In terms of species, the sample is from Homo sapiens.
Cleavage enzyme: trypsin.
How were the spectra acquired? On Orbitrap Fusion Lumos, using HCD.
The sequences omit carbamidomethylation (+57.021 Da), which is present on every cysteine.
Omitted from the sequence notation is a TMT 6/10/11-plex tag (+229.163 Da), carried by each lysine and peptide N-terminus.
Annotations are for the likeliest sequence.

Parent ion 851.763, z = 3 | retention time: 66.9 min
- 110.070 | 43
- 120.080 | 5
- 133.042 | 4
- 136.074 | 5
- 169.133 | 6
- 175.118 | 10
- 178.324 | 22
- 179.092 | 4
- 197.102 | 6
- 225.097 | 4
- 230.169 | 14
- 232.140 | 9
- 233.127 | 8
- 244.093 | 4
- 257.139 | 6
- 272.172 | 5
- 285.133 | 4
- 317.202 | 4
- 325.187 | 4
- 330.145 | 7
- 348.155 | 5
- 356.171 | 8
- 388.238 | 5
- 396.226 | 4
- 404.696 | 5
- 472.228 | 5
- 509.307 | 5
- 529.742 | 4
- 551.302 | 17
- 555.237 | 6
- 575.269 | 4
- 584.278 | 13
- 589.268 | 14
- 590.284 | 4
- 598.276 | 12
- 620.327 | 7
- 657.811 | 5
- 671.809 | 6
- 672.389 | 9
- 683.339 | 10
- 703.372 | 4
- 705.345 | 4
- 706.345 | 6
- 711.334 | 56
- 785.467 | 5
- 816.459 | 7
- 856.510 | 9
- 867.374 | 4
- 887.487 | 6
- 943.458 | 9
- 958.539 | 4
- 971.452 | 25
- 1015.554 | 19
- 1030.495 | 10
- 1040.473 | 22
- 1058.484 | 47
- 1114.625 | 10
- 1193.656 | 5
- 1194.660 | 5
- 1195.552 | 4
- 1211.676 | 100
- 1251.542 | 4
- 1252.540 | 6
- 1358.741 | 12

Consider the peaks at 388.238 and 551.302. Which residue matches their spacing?
Between the peaks lies a gap of 163.064, matching tyrosine (Y), for which the residue mass is 163.063.

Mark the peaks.
immonium H 110.070, immonium F 120.080, immonium C(cam) 133.042, immonium Y 136.074, y(1) 175.118, internal-SH-CO 197.102, internal-SH 225.097, tag ion 230.169, y(2) 232.140, internal-HF-CO 257.139, internal-HF 285.133, b(1) 317.202, internal-PVGA 325.187, internal-PYS-H2O 330.145, internal-PYS 348.155, b(2) 388.238, internal-PVGAA 396.226, internal-PVGAAL 509.307, b(3) 551.302, b(8)-H2O 2+ 589.268, y(5) 590.284, b(8) 2+ 598.276, b(9) 2+ 671.809, a(4) 683.339, y(6) 703.372, b(4) 711.334, y(7) 816.459, y(8) 887.487, a(6) 943.458, y(9) 958.539, b(6) 971.452, y(10) 1015.554, a(7) 1030.495, b(7)-H2O 1040.473, b(7) 1058.484, y(11) 1114.625, y(12)-H2O 1193.656, y(12)-NH3 1194.660, b(8) 1195.552, y(12) 1211.676, y(13) 1358.741

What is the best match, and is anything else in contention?
- SAYCPYSHFPVGAALLTQEGR, probability 99%

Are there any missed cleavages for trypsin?
No site was missed.